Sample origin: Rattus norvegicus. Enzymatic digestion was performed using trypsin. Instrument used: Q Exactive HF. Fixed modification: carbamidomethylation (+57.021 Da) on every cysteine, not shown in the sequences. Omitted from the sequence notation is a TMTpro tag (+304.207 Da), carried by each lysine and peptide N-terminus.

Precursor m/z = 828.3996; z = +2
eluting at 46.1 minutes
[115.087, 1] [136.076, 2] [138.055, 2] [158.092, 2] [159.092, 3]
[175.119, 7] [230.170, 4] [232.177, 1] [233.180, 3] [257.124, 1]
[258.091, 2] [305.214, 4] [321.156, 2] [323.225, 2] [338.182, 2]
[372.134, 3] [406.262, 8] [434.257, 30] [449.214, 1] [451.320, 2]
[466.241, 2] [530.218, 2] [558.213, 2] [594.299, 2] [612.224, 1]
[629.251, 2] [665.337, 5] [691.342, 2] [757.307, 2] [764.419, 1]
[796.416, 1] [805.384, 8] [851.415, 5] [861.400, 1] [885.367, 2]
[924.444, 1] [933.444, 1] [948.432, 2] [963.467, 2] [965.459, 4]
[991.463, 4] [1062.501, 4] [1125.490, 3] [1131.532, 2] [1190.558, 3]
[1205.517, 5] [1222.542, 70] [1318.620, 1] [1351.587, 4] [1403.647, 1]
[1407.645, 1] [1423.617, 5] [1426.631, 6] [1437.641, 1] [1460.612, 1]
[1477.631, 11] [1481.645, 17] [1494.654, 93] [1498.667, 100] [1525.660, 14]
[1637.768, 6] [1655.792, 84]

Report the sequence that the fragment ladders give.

Neutral precursor mass: 1654.785 Da, from m/z 828.3996 at charge 2+.

y series read C-terminus first; origin at water plus a proton (19.018):
y1 175.119: +156.101 = R
y2 338.182: +163.063 = Y
y3 466.241: +128.059 = Q
y4 594.299: +128.058 = Q
y5 665.337: +71.038 = A
y6 851.415: +186.078 = W
y7 965.459: +114.044 = N
y8 1125.490: +160.031 = C(+57.02)
y9 1222.542: +97.052 = P
Mass difference, last y ion to MH+: 433.25 = E with the terminal +304.21

b series, read from the N-terminus, beginning at a proton (1.007):
b1 434.257: +433.250 = E with the terminal +304.21
b3 691.342: +257.085 = a gap that may be C(+57.02) + P, or E + Q (this step gives no order)
b4 805.384: +114.042 = N
b5 991.463: +186.079 = W
b6 1062.501: +71.038 = A
b7 1190.558: +128.057 = Q
b8 1318.620: +128.062 = Q
Whole peptide (MH+, less water) minus the last b ion: 319.16 = a gap that may be R + Y (this step gives no order)

Answer: the peptide is EPCNWAQQYR, with calculated mass 1654.785 Da.

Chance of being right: 99%
Fragment assignments: 136.076 (immonium Y) | 158.092 (y1-17) | 159.092 (immonium W) | 175.119 (y1) | 305.214 (whole tag) | 321.156 (y2-17) | 338.182 (y2) | 372.134 (int(PCN)) | 406.262 (a1) | 434.257 (b1) | 449.214 (y3-17) | 466.241 (y3) | 558.213 (int(PCNW)) | 594.299 (y4) | 629.251 (int(PCNWA)) | 665.337 (y5) | 691.342 (b3) | 757.307 (int(PCNWAQ)) | 805.384 (b4) | 851.415 (y6) | 948.432 (y7-17) | 963.467 (a5) | 965.459 (y7) | 991.463 (b5) | 1062.501 (b6) | 1125.490 (y8) | 1190.558 (b7) | 1205.517 (y9-17) | 1222.542 (y9) | 1318.620 (b8) | 1655.792 (prec)